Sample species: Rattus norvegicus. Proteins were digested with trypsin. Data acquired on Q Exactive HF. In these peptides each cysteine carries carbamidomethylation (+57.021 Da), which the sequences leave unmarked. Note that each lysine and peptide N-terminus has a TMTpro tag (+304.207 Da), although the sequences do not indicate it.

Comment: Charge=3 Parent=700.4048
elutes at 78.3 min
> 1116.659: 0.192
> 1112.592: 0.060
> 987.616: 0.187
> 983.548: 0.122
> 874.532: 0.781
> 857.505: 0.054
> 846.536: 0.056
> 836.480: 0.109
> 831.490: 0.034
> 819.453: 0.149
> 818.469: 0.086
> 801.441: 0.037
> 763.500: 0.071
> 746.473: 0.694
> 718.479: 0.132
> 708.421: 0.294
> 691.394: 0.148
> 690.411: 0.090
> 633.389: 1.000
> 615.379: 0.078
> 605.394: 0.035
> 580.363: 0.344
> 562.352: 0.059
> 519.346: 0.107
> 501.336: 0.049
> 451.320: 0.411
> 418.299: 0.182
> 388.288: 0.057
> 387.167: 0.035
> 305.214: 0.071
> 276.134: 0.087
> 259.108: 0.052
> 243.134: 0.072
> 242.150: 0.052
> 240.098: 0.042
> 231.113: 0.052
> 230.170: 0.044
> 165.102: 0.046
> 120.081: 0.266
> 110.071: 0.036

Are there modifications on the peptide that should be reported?
No.

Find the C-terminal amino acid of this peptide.
That is lysine (K).

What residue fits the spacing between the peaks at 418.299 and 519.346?
The distance between the peaks is 101.047, which fits the residue mass of threonine (T), 101.048.

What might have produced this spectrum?
LTNIQIEFQQEK
Est. probability: 0.99

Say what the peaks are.
451.320 = y1 +K | 580.363 = y2 +E | 708.421 = y3 +Q | 836.480 = y4 +Q | 983.548 = y5 +F | 1112.592 = y6 +E | 418.299 = b1 +L | 519.346 = b2 +T | 633.389 = b3 +N | 746.473 = b4 +I | 874.532 = b5 +Q | 987.616 = b6 +I | 1116.659 = b7 +E | 562.352 = y2-H2O | 690.411 = y3-H2O | 691.394 = y3-NH3 | 818.469 = y4-H2O | 819.453 = y4-NH3 | 501.336 = b2-H2O | 615.379 = b3-H2O | 857.505 = b5-NH3 | 605.394 = a3 | 718.479 = a4 | 846.536 = a5 | 242.150 = internal-IQ | 243.134 = internal-IE | 276.134 = internal-FQ | 120.081 = F immonium | 305.214 = tag ion